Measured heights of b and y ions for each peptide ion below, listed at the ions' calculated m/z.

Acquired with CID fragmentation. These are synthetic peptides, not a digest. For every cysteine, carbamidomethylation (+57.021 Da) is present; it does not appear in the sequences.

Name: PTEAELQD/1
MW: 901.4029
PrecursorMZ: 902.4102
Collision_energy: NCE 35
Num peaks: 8
328.150 40 b3
399.187 70 b4
504.230 20 y4
528.230 390 b5
575.267 70 y5
641.314 719 b6
704.310 40 y6
769.373 999 b7

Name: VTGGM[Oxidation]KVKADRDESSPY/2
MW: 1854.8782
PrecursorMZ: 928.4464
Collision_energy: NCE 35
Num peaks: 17
279.134 125 y2
637.830 125 b12++
689.365 250 b7
702.351 250 b13++
771.367 250 y13++
789.383 749 b15++
828.388 250 y15++
837.909 375 b16++
853.369 999 y7
878.912 624 y16++
888.497 749 b9
968.396 250 y8
1003.524 500 b10
1039.433 624 y9
1167.528 874 y10
1266.596 375 y11
1274.652 250 b12

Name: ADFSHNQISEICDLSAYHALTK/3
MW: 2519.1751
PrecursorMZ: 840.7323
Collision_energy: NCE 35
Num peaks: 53
248.160 43 y2
361.245 116 y3
366.706 29 y6++
402.224 43 y7++
421.172 29 b4
432.282 130 y4
445.740 101 y8++
457.212 72 b8++
500.728 101 b9++
502.282 246 y9++
558.231 145 b5
559.796 101 y10++
565.249 217 b10++
569.341 362 y5
621.791 101 b11++
639.811 290 y11++
672.274 174 b6
696.353 347 y12++
701.806 304 b12++
732.404 724 y6
759.320 275 b13++
760.874 159 y13++
800.332 319 b7
803.441 869 y7
804.390 709 y14++
815.862 174 b14++
859.378 87 b15++
860.932 116 y15++
890.473 999 y8
894.896 87 b16++
913.416 507 b8
924.962 87 y16++
976.428 87 b17++
981.983 174 y17++
1000.448 174 b9
1003.557 319 y9
1044.958 203 b18++
1050.513 246 y18++
1080.476 232 b19++
1094.029 275 y19++
1118.584 463 y10
1129.491 478 b10
1137.018 709 b20++
1167.563 87 y20++
1187.542 145 b21++
1225.076 29 y21++
1242.575 391 b11
1278.615 420 y11
1391.699 116 y12
1402.606 29 b12
1517.633 145 b13
1607.773 29 y14
1630.717 43 b14

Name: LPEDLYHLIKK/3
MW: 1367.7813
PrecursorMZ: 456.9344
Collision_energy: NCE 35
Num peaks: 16
211.144 120 b2
319.721 10 y5++
340.187 30 b3
388.292 10 y3
401.253 20 y6++
434.714 120 b7++
491.256 30 b8++
501.376 30 y4
515.308 180 y8++
547.798 20 b9++
568.298 10 b5
579.830 250 y9++
611.845 20 b10++
628.356 999 y10++
981.504 20 b8
1094.588 10 b9

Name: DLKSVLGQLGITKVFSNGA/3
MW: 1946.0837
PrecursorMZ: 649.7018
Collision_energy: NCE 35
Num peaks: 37
229.118 20 b2
261.119 30 y3
348.151 90 y4
357.213 20 b3
412.219 30 y8++
421.243 40 b8++
468.761 40 y9++
477.785 70 b9++
495.220 90 y5
497.272 60 y10++
506.295 100 b10++
543.314 60 b5
553.814 70 y11++
562.837 110 b11++
594.288 70 y6
613.361 220 b12++
617.843 60 y12++
656.398 40 b6
677.409 80 b13++
702.896 20 y14++
713.419 30 b7
722.383 100 y7
726.943 410 b14++
752.430 30 y15++
795.946 40 y16++
800.477 999 b15++
823.431 190 y8
841.478 130 b8
843.993 350 b16++
859.994 50 y17++
901.015 240 b17++
929.525 170 b18++
936.515 40 y9
954.562 40 b9
993.536 80 y10
1011.583 60 b10
1124.667 20 b11

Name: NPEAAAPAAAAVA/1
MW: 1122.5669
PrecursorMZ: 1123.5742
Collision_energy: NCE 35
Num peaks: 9
554.257 60 b6
570.325 120 y7
641.362 20 y8
722.347 30 b8
793.384 80 b9
864.421 180 b10
935.458 310 b11
1009.531 20 y12
1034.526 999 b12

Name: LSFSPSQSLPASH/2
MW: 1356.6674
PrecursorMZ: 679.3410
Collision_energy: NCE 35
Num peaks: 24
201.123 20 b2
243.109 30 y2
314.146 20 y3
348.192 20 b3
411.199 569 y4
435.224 180 b4
462.233 350 y9++
505.749 170 y10++
524.283 100 y5
532.277 30 b5
579.283 360 y11++
611.315 180 y6
619.309 30 b6
622.799 90 y12++
739.373 30 y7
747.367 60 b7
826.405 70 y8
834.399 40 b8
923.458 999 y9
947.483 180 b9
1010.490 300 y10
1115.573 20 b11
1157.559 70 y11
1202.605 40 b12

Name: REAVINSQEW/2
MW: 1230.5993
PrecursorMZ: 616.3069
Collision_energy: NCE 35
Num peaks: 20
205.097 290 y1
286.151 30 b2
334.140 220 y2
342.195 10 b6++
357.188 70 b3
385.711 20 b7++
449.741 80 b8++
456.257 659 b4
462.198 100 y3
514.262 889 b9++
549.230 210 y4
569.341 849 b5
663.273 400 y5
683.383 420 b6
770.416 170 b7
776.357 350 y6
875.426 50 y7
898.474 849 b8
946.463 20 y8
1027.517 999 b9

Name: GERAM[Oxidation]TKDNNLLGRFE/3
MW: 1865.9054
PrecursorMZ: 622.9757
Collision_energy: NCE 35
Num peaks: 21
295.129 45 y2
343.172 91 b3
451.230 91 y3
453.211 136 b8++
508.251 999 y4
510.232 272 b9++
561.245 363 b5
567.254 182 b10++
603.317 272 y10++
653.841 45 y11++
662.293 182 b6
680.338 91 b12++
734.420 545 y6
762.877 45 y13++
786.899 91 b14++
790.388 136 b7
848.462 227 y7
860.433 91 b15++
905.415 45 b8
962.505 182 y8
1077.532 136 y9